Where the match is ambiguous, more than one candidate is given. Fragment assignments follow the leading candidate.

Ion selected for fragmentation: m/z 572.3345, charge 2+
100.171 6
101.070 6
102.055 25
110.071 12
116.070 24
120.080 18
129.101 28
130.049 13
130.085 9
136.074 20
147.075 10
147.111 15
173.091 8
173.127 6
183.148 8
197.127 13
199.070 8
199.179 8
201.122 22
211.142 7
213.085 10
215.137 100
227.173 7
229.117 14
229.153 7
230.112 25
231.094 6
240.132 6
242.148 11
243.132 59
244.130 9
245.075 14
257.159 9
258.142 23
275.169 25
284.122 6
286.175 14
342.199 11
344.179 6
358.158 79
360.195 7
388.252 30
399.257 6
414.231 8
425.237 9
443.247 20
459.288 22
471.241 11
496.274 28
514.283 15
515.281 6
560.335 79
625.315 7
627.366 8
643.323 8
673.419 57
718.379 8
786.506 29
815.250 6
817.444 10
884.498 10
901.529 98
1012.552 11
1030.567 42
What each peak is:
147.111 → y1
275.169 → y2
388.252 → y3
459.288 → y4
560.335 → y5
673.419 → y6
786.506 → y7
901.529 → y8
1030.567 → y9
243.132 → b2
358.158 → b3
471.241 → b4
129.101 → y1-18
130.085 → y1-17
257.159 → y2-18
258.142 → y2-17
884.498 → y8-17
1012.552 → y9-18
215.137 → a2
443.247 → a4
173.091 → internal-TA
199.179 → internal-LI-28
201.122 → internal-DL-28
227.173 → internal-LI
229.117 → internal-DL
242.148 → internal-LQ
245.075 → internal-ED
286.175 → internal-ITA
342.199 → internal-DLI
399.257 → internal-LITA
414.231 → internal-TALQ
101.070 → immonium Q
102.055 → immonium E
Top hit: IEDLITALQK
Match probability: 0.99
Mods: none | Chemical formula: C51H90N12O17 | Calculated mass: 1142.6547 Da | Explained intensity: 73% | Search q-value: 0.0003 | Organism: Blautia producta | Neutral mass: 1142.654 Da

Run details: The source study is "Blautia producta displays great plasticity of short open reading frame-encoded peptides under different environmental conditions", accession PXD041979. Sample origin: Blautia producta ATCC 27340 = DSM 2950. Sample conditions: strain: DSM 2950; genome: CP039126; material: cells; time: exponential phase; medium: YCFA; extract: low-molecular-weight fraction, basic depletion (ACN/TEAB). Cleaved with trypsin. Fragmentation type: HCD.